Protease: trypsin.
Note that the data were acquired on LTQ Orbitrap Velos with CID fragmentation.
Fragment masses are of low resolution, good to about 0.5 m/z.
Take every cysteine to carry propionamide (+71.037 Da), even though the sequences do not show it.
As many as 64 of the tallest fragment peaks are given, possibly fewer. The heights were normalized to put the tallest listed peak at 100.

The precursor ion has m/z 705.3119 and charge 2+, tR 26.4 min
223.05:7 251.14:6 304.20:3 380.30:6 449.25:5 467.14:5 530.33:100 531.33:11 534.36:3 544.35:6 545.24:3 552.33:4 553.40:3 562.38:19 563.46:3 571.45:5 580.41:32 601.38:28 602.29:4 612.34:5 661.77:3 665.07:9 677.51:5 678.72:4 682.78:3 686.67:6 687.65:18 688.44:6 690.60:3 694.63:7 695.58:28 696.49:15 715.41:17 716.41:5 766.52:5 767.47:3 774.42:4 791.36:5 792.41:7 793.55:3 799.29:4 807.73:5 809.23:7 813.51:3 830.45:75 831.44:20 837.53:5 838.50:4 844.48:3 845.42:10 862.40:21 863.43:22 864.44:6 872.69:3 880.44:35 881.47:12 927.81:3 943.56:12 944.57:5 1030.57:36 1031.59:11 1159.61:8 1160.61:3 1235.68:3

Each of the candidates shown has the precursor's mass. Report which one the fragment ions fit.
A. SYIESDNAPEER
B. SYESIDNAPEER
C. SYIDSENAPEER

Answer: B
Matches among the b and y ions: 13 for A, 17 for B and 13 for C.

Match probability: 0.99
Peak assignments:
251.14	b2
304.20	y2
380.30	b3
449.25	b4-H2O
467.14	b4
530.33	y4
531.33	y4 iso1
552.33	a5
562.38	b5-H2O
563.46	b5-H2O iso1
580.41	b5 or y10++
601.38	y5
602.29	y5 iso1
715.41	y6
716.41	y6 iso1
791.36	b7-H2O
792.41	b7-NH3
793.55	b7-NH3 iso1
813.51	y7-NH3
830.45	y7
831.44	y7 iso1
862.40	b8-H2O
863.43	b8-NH3
864.44	b8-NH3 iso1
880.44	b8
881.47	b8 iso1
943.56	y8
944.57	y8 iso1
1030.57	y9
1031.59	y9 iso1
1159.61	y10
1160.61	y10 iso1
1235.68	b11